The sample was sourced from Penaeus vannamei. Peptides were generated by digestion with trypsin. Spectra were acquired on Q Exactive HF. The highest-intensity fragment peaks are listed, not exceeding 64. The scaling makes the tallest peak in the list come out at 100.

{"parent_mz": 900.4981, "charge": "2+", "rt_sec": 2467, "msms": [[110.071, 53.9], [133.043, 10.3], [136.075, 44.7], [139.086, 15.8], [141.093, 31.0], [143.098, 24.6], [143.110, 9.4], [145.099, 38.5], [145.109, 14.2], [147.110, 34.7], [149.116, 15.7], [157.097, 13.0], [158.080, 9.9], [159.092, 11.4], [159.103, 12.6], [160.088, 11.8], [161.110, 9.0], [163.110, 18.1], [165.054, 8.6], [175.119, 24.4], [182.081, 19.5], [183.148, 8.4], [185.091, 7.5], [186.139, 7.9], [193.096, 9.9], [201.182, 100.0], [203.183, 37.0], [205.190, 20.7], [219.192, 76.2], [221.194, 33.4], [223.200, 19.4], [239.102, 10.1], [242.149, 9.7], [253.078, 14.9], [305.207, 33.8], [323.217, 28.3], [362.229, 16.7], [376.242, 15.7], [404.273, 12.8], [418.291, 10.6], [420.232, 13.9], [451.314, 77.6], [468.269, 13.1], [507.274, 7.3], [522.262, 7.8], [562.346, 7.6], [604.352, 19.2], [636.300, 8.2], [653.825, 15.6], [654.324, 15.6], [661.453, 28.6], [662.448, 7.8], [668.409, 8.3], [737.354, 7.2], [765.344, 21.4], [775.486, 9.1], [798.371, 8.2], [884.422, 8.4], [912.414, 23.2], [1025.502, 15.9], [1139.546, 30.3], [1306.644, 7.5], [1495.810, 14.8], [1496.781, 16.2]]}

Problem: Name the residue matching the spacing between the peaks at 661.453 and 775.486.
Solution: Taking the difference yields 114.033, in agreement with asparagine (N), residue mass 114.043.

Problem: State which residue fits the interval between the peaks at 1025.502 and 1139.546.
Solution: gap=114.044; residue=asparagine (N); residue mass=114.043

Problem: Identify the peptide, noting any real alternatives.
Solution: [+304.2054]-GC[+57.0215]NEFLNPLK[+304.2054]
Confidence: 99%

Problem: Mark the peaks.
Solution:
133.043	imm. C(cam)
362.229	b1
451.314	y1
522.262	b2
636.300	b3
661.453	y3
737.354	a4
765.344	b4
775.486	y4
884.422	a5
912.414	b5
1025.502	b6
1139.546	b7

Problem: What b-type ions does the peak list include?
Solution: b1, b2, b3, b4, b5, b6 and b7.

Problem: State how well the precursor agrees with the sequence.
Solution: The calculated value is m/z 900.5003, and the resulting error is -2.5 ppm.